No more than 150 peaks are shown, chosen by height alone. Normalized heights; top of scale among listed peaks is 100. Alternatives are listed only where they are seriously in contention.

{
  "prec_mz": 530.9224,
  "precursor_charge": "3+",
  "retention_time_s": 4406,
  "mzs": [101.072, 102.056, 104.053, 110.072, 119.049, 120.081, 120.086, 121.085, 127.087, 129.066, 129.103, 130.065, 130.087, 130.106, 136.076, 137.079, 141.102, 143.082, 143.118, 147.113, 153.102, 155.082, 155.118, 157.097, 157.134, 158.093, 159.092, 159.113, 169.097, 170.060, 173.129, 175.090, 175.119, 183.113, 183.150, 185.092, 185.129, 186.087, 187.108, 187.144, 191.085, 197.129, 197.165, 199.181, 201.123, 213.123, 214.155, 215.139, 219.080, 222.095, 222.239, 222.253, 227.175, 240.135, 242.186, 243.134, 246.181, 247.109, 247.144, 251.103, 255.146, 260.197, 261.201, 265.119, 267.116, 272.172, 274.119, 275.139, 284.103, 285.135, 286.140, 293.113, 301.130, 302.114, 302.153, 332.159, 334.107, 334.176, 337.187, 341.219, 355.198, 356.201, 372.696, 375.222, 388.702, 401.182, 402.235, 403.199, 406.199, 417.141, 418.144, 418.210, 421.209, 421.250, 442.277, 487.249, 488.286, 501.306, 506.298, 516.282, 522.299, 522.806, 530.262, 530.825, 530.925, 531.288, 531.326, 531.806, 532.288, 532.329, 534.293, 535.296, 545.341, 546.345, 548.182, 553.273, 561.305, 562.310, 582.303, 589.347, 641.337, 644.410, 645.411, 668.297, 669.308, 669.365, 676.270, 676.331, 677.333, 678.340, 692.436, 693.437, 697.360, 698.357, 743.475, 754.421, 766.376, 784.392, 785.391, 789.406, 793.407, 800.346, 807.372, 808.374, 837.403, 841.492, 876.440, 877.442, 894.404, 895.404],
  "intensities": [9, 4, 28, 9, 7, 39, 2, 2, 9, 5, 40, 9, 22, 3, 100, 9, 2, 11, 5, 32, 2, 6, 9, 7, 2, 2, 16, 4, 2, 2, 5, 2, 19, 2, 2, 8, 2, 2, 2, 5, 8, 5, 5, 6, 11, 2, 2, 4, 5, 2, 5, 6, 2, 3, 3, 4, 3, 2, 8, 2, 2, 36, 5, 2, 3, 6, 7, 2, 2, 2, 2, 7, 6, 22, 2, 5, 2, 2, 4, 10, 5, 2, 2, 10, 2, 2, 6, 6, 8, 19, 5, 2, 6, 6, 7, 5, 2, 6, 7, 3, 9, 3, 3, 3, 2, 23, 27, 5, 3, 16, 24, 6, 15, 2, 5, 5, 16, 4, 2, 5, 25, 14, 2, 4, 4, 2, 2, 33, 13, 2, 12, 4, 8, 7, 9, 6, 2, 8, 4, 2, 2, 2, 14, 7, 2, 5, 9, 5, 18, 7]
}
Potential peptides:
1. KYELYSMDWDLK - confident
Modified residues: none | Molecular formula: C74H107N15O22S | Calculated mass: 1589.7436 Da | Cleavages seen: 9 of 11
Annotated peaks: Y immonium = 136.076, y1-H2O = 129.103, y2 = 260.197, y5 = 676.331, y1 = 147.113, M immonium = 104.053, b4 = 534.293, y1-NH3 = 130.087, int DWD = 417.141, y7 = 894.404, y4 = 561.305, W immonium = 159.092, y6 = 807.372, y5 13C = 677.333, y3 = 375.222, Y immonium 13C = 137.079, b5 = 697.360, b6 = 784.392, int YEL = 406.199, y7 13C = 895.404, a4 = 506.298, y6 13C = 808.374, b3 = 421.209, b4 13C = 535.296, b3-H2O = 403.199, int DWD 13C = 418.144, int MDWD = 548.182, y2 13C = 261.201, b6 13C = 785.391, E immonium = 102.056, y4 13C = 562.310, b4-H2O = 516.282, y2-H2O = 242.186, y1-H2O 13C = 130.106, precursor+++ = 530.925, a5 = 669.365, int SMD = 334.107, y5 13C2 = 678.340, b6-H2O = 766.376, b2-NH3 = 275.139

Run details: The sample originates from Homo sapiens. Conditions of this sample: material: kidney tissue; method: LC-MS/MS, Q Exactive HF. The sample was digested using trypsin. Peptides were fragmented with HCD.